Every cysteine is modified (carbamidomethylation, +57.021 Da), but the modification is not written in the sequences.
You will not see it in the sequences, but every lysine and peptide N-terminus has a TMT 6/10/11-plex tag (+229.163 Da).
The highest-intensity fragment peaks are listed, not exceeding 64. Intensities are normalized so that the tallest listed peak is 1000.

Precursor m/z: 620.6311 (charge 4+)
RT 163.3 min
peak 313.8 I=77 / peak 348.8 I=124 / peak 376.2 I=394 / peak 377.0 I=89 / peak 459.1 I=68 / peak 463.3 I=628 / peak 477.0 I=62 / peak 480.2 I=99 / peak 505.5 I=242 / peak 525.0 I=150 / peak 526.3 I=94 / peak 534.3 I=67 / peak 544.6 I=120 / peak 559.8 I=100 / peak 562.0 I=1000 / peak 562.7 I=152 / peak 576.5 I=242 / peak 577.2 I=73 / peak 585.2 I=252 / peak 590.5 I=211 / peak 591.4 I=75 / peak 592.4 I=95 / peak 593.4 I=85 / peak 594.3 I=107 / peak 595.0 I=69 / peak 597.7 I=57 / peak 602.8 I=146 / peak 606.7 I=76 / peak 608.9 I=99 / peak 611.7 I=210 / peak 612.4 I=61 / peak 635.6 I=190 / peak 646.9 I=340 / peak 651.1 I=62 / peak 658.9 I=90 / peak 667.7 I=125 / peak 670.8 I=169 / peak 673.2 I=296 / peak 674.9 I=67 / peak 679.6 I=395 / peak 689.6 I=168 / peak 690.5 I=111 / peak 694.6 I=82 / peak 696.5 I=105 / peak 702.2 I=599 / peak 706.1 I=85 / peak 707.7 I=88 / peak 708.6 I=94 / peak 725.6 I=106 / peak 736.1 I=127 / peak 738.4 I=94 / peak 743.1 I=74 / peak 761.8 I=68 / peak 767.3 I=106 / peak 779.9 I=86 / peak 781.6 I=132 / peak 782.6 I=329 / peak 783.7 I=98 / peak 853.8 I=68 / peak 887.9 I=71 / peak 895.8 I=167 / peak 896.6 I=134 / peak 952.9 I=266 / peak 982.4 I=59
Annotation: y1 +K = 376.2; y2 +S = 463.3; y3 +L = 576.5; y4 +L = 689.6; y6 2+ +NL = 459.1; y10 2+ = 651.1; y11 2+ +G = 679.6; y12 2+ +L = 736.1; b5 = 696.5; b9 2+ = 562.0; b10 2+ +G = 590.5; b11 2+ +I = 646.9; b14 2+ +SLA = 782.6; b17 2+ +NLL = 952.9; y1 M+1 = 377.0
Suggested sequence: GPQLAAQNLGISLANLLLSK
Confidence in the match: 99%
Modifications: only the fixed ones | Error: +0.5 ppm | Cleavages seen: 10 of 19 | From protein: Porphobilinogen deaminase (HMBS, P08397) | Organism: Homo sapiens | Measured neutral mass: 2478.495 Da

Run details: Biological source: Homo sapiens. Sample conditions: fraction: 18. Digestion of the proteins employed trypsin. Acquisition details: instrument Orbitrap Fusion Lumos, fragmentation CID. Fragment m/z values are accurate only to about 0.5.